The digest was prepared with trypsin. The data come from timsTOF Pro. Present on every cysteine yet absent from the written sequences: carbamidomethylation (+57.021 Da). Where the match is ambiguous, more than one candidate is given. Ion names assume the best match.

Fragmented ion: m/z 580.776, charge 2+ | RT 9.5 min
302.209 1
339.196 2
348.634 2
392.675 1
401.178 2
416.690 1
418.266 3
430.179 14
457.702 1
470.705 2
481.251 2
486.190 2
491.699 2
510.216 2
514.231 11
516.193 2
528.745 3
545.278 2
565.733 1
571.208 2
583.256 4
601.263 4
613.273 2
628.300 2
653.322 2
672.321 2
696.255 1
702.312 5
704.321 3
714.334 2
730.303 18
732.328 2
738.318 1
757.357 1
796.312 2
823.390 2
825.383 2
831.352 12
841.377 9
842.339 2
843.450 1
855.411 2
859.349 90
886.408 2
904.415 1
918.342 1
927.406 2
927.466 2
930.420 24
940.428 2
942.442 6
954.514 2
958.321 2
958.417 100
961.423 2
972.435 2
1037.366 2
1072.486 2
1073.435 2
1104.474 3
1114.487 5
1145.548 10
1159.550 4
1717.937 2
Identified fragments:
302.209  y3
430.179  b8^2
470.705  b9-H2O^2
514.231  b5
583.256  b6-H2O
601.263  b6
702.312  a7
730.303  b7
831.352  a8
842.339  b8-NH3
859.349  b8
930.420  y9-NH3
940.428  b9-H2O
958.417  b9
Candidates, best first:
#1 GRGQDSEEVIA: 98%
PTMs: none; Molecular formula: C46H77N15O20; Monoisotopic mass: 1159.5469 Da; Share of listed intensity explained: 71%; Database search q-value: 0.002; Cleavage: one end was not made by the enzyme; Order not shown by the fragments: G1-D5, I10-A11